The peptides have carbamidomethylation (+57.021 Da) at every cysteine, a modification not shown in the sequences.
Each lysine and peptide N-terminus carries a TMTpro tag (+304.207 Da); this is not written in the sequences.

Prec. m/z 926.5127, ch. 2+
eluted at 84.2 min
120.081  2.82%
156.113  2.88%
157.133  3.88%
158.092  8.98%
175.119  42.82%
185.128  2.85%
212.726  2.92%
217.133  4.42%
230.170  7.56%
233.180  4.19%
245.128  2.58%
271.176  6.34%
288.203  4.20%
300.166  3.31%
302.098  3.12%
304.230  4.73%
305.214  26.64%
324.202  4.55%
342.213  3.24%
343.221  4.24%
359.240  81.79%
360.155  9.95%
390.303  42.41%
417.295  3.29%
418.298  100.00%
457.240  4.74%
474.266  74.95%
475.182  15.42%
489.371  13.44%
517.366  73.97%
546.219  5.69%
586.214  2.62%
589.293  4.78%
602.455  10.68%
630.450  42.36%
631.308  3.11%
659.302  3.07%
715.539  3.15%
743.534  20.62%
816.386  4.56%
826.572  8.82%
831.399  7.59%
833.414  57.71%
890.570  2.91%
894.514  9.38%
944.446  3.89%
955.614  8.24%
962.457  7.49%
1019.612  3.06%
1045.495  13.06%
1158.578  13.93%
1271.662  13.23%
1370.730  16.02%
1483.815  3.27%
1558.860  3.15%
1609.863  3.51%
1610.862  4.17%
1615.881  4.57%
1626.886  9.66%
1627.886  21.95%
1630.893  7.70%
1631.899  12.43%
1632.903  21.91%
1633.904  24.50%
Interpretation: LVILM(+15.99)EPFDDALR [high]
Modifications: oxidation on M5; Calculated monoisotopic mass: 1851.0137 Da; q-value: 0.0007; Protein: Long-chain-fatty-acid--CoA ligase 6 (Acsl6, P33124); Location: 223-235; Observed mass: 1851.011 Da; Residues the ladder does not order: P7-F8
Identified fragments: imm F 120.081, AL-CO internal 157.133, y1-NH3 158.092, y1 175.119, AL internal 185.128, PF-CO internal 217.133, PF internal 245.128, y2-NH3 271.176, y2 288.203, DDA internal 302.098, tag ion 305.214, y3-NH3 342.213, y3 359.240, PFD internal 360.155, a1 390.303, b1 418.298, y4-NH3 457.240, y4 474.266, PFDD internal 475.182, a2 489.371, b2 517.366, PFDDA internal 546.219, y5 589.293, a3 602.455, b3 630.450, PFDDAL internal 659.302, a4 715.539, b4 743.534, y7-NH3 816.386, b5-CH4SO 826.572, y7 833.414, b5 890.570, precursor-CH4SO 2+ 894.514, y8-H2O 944.446, b6-CH4SO 955.614, y8 962.457, b6 1019.612, y9-CH4SO 1045.495, y10-CH4SO 1158.578, y11-CH4SO 1271.662, y12-CH4SO 1370.730

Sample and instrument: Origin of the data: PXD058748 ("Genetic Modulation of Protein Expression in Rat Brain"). Species sampled: Rattus norvegicus. Experimental condition: material: whole brain. The protease here was trypsin. Tandem mass spectra were obtained on Orbitrap Fusion by means of HCD fragmentation.